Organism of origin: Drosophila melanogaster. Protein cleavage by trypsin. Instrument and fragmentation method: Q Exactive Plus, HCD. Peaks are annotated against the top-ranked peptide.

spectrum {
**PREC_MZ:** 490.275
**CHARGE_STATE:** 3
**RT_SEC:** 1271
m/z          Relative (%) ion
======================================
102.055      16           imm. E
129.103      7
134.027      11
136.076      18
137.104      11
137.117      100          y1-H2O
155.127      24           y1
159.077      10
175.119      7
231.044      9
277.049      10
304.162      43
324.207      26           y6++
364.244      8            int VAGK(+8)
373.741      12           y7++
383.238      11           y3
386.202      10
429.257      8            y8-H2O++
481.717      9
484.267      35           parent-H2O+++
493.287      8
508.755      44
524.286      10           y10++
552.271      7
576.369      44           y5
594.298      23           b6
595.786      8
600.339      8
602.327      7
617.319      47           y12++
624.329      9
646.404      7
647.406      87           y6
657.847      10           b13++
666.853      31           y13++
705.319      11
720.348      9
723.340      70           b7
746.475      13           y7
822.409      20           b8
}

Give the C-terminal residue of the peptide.
Lysine (K)

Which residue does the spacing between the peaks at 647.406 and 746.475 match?
Gap: 99.069 | Match: valine (V) | Residue mass: 99.068

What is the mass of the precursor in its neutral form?
From (m/z − 1.00728) × 3 we get 1467.803 Da.

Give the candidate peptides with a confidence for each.
  K(+8)VGEGDEVAGK(+8)VEK(+8): 0.99

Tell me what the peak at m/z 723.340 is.
mz=723.340; ion=b7; description=the first 7 residues (KVGEGDE), charge 1+